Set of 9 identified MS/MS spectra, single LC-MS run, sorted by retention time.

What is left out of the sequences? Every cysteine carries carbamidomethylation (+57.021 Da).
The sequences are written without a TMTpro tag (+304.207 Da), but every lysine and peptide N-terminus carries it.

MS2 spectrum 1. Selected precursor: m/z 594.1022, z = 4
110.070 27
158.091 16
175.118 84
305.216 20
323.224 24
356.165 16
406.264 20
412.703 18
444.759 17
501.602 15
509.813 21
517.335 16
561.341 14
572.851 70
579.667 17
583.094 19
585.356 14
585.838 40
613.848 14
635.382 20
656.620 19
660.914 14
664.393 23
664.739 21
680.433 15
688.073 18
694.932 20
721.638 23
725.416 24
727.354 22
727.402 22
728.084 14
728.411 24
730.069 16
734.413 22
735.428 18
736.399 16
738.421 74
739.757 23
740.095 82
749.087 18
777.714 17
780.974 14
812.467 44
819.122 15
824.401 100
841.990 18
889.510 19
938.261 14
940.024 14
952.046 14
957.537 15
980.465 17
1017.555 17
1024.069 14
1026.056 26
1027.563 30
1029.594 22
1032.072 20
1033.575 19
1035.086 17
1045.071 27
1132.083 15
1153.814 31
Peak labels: 175.118 y1, 727.354 y6, 824.401 y7, 412.703 y7++, 841.990 y12++, 509.813 b6++, 517.335 b8+++, 635.382 b11+++, 664.393 b12+++, 688.073 b13+++, 158.091 y1-NH3, 444.759 b5-NH3++, 110.070 Imm-H, 305.216 intact tag
Peptide call: RTEITIVKPQESAHR (0.99)
Modified residues: only the fixed ones
Backbone bonds with an ion: 8 of 14
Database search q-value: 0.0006
Source protein: Septin-9 (SEPTIN9, Q9UHD8)

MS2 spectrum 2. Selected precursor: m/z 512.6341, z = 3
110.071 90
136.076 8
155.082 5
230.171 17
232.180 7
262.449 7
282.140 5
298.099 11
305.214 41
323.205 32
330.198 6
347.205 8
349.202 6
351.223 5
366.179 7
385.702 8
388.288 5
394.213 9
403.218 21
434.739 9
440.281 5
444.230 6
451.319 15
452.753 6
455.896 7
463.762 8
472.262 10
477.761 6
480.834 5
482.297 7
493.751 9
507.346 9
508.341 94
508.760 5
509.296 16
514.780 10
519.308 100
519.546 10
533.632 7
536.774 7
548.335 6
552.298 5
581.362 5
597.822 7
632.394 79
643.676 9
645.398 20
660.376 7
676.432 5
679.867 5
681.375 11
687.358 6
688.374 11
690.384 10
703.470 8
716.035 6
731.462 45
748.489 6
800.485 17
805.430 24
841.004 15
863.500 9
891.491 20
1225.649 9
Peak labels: 451.319 y1, 508.341 y2, 645.398 y3, 323.205 y3++, 805.430 y4, 403.218 y4++, 452.753 y5++, 509.296 y6++, 519.308 b2, 632.394 b3, 731.462 b4, 891.491 b5, 514.780 b6++, 703.470 a4, 863.500 a5, 298.099 internal CH, 110.071 Imm-H, 305.214 intact tag
Peptide call: VDLVCHGK (0.99)
Modified residues: only the fixed ones
Backbone bonds with an ion: 6 of 7
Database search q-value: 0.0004
Source protein: Ethanolamine-phosphate cytidylyltransferase (PCYT2, Q99447)

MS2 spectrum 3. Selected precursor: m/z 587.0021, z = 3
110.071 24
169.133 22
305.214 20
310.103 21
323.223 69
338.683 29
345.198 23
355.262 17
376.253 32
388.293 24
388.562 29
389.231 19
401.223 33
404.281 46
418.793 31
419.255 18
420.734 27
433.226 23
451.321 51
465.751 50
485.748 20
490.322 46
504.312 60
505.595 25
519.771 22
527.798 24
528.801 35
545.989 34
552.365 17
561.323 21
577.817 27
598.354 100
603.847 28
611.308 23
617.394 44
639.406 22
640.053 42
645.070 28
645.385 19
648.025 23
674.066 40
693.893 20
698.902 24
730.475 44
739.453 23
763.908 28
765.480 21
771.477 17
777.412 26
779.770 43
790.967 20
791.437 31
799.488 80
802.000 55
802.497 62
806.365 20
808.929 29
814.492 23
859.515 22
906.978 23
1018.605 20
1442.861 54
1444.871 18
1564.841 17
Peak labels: 451.321 y1, 552.365 y2, 639.406 y3, 376.253 b1, 504.312 b3, 617.394 b4, 730.475 b5, 859.515 b6, 305.214 intact tag
Peptide call: AGAIIENM[Oxidation]STK (0.90)
Modified residues: oxidation on M8
Backbone bonds with an ion: 8 of 10
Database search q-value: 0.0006
Source protein: Protein wntless homolog (WLS, Q5T9L3)

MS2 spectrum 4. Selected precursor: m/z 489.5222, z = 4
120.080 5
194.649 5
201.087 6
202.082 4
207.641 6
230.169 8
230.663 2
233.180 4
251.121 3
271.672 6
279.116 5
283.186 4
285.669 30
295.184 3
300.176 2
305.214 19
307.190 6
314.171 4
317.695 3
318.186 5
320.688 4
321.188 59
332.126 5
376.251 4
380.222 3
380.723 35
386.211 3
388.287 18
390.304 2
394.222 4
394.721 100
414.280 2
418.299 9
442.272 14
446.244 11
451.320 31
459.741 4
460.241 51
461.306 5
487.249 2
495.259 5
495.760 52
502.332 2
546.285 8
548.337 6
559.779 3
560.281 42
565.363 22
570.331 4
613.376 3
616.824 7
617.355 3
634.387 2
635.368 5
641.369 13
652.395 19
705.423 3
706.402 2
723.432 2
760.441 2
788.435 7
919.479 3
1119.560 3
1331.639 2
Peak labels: 451.320 y1, 565.363 y2, 283.186 y2++, 652.395 y3, 723.432 y4, 442.272 b1, 570.331 b2, 285.669 b2++, 641.369 b3, 321.188 b3++, 788.435 b4, 394.721 b4++, 919.479 b5, 460.241 b5++, 495.760 b6++, 1119.560 b7, 560.281 b7++, 616.824 b8++, 548.337 y2-NH3, 634.387 y3-H2O, 635.368 y3-NH3, 317.695 y3-H2O++, 318.186 y3-NH3++, 705.423 y4-H2O, 706.402 y4-NH3, 386.211 b4-NH3++, 487.249 b6-NH3++, 414.280 a1, 613.376 a3, 760.441 a4, 201.087 internal AE, 202.082 internal SN, 251.121 internal FM-CO, 279.116 internal FM, 314.171 internal AEL, 332.126 internal MAE, 120.080 Imm-F, 305.214 intact tag
Peptide call: HQAFMAELASNK (0.99)
Modified residues: only the fixed ones
Backbone bonds with an ion: 11 of 11
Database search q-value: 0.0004
Source protein: Spectrin beta chain, non-erythrocytic 1 (SPTBN1, Q01082)

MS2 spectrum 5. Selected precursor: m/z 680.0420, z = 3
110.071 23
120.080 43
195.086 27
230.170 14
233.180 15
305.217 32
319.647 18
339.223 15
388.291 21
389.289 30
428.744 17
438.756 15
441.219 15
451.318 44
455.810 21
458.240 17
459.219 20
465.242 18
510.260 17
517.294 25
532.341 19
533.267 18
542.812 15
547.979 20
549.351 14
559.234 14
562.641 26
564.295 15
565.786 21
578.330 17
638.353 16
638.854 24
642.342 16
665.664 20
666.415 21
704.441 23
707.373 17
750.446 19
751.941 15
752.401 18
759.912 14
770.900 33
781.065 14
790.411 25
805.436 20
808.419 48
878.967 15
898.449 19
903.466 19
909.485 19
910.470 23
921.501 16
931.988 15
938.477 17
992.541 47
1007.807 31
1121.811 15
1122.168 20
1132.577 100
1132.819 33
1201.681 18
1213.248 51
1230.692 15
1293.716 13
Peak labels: 451.318 y1, 805.436 y4, 1230.692 y8, 465.242 b1, 578.330 b2, 707.373 b3, 808.419 b4, 921.501 b5, 992.541 b6, 790.411 b4-H2O, 110.071 Imm-H, 305.217 intact tag
Peptide call: CLETLAIQCGHK (0.99)
Modified residues: only the fixed ones
Backbone bonds with an ion: 8 of 11
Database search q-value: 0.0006
Source protein: Rho GTPase-activating protein 45 (ARHGAP45, Q92619)

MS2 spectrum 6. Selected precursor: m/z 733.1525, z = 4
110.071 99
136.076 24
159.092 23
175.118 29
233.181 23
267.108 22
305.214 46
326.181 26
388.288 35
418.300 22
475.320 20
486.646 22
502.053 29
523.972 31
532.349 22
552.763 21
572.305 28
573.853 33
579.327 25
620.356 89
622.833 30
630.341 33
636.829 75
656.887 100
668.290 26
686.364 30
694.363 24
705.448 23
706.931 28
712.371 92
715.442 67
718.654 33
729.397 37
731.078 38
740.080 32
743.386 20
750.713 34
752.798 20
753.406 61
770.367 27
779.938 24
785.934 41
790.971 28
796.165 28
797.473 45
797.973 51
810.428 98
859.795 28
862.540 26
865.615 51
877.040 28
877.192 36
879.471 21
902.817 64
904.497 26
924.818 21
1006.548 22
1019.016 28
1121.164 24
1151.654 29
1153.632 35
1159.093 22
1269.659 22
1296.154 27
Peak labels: 175.118 y1, 712.371 y8, 656.887 y11++, 779.938 y13++, 475.320 b2, 753.406 b4, 810.428 b5, 1006.548 b7, 572.305 b8++, 636.829 b9++, 686.364 b10++, 740.080 b15+++, 326.181 y3-NH3, 694.363 y8-H2O, 110.071 Imm-H, 136.076 Imm-Y, 305.214 intact tag
Peptide call: GLYDGPVHEVM[Oxidation]VPAKPGSGAPAR (0.90)
Modified residues: oxidation on M11
Backbone bonds with an ion: 10 of 22
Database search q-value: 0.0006
Source protein: Dihydropyrimidinase-related protein 4 (DPYSL4, O14531)

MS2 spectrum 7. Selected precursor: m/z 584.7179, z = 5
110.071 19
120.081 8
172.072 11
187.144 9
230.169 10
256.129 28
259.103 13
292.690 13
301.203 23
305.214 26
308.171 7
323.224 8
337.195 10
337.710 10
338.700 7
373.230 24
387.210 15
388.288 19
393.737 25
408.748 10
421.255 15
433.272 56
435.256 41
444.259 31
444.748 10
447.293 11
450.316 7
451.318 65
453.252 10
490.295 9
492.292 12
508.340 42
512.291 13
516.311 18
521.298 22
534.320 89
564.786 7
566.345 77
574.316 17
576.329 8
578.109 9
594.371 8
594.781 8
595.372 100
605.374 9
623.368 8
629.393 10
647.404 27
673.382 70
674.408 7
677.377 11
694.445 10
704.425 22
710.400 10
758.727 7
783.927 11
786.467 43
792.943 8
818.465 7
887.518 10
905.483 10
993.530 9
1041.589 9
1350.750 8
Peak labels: 451.318 y1, 566.345 y2, 993.530 y6, 433.272 b1, 534.320 b2, 647.404 b3, 704.425 b4, 818.465 b5, 677.377 y3-NH3, 338.700 y3-H2O++, 783.927 y12-NH3++, 516.311 b2-H2O, 629.393 b3-H2O, 259.103 internal GNS, 308.171 internal HAV, 421.255 internal GLIH, 110.071 Imm-H, 305.214 intact tag
Peptide call: QTIGNSCGTIGLIHAVANNQDK (0.90)
Modified residues: only the fixed ones
Backbone bonds with an ion: 8 of 21
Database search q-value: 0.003
Source protein: Ubiquitin carboxyl-terminal hydrolase isozyme L1 (UCHL1, P09936)

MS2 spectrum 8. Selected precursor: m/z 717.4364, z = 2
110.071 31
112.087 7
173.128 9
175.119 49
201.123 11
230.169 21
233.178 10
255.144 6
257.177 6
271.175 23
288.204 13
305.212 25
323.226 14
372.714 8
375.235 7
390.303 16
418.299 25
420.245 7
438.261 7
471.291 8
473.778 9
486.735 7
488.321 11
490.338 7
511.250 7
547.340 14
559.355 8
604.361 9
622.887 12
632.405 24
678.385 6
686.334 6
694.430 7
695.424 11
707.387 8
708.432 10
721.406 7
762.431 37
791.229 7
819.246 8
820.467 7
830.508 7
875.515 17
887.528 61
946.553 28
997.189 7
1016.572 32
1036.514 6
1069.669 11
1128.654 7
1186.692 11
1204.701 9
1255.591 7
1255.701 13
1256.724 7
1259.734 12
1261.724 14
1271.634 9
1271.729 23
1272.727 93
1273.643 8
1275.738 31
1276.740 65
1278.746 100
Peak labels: 175.119 y1, 288.204 y2, 375.235 y3, 488.321 y4, 559.355 y5, 830.508 y8, 887.528 y9, 1016.572 y10, 418.299 b1, 547.340 b2, 604.361 b3, 762.431 b5, 875.515 b6, 946.553 b7, 271.175 y2-NH3, 471.291 y4-NH3, 1128.654 b9-H2O, 390.303 a1, 708.432 p-H2O++, 112.087 Imm-R-NH3, 305.212 intact tag
Peptide call: LEGTGLALSLR (0.99)
Modified residues: only the fixed ones
Backbone bonds with an ion: 9 of 10
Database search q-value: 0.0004
Source protein: Laminin subunit gamma-3 (LAMC3, Q9Y6N6)

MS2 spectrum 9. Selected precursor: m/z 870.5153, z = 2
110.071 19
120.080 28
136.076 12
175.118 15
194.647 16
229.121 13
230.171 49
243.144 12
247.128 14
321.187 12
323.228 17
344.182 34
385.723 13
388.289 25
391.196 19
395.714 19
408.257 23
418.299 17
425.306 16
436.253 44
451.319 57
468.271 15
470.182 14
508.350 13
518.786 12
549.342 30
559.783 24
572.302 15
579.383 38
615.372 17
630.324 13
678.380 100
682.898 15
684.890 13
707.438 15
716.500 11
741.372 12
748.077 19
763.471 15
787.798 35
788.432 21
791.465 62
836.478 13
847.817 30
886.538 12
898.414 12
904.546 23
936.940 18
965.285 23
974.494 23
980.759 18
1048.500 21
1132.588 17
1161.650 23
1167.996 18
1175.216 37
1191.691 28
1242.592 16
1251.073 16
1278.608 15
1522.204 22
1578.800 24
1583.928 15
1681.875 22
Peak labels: 451.319 y1, 579.383 y2, 707.438 y3, 836.478 y4, 1191.691 y7, 436.253 b1, 549.342 b2, 678.380 b3, 791.465 b4, 904.546 b5, 1161.650 b7, 886.538 b5-H2O, 408.257 a1, 763.471 a4
Peptide call: MLEILEQQK (0.99)
Modified residues: only the fixed ones
Backbone bonds with an ion: 8 of 8
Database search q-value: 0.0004
Source protein: Uridine 5'-monophosphate synthase (UMPS, P11172)

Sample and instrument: The sample is from Homo sapiens. Sample conditions: run type: fraction series; material: spinal cord tissue; extract: high-pH reversed-phase peptide fraction; fraction: 05. The digestion used trypsin. Acquisition: HCD on Orbitrap Astral.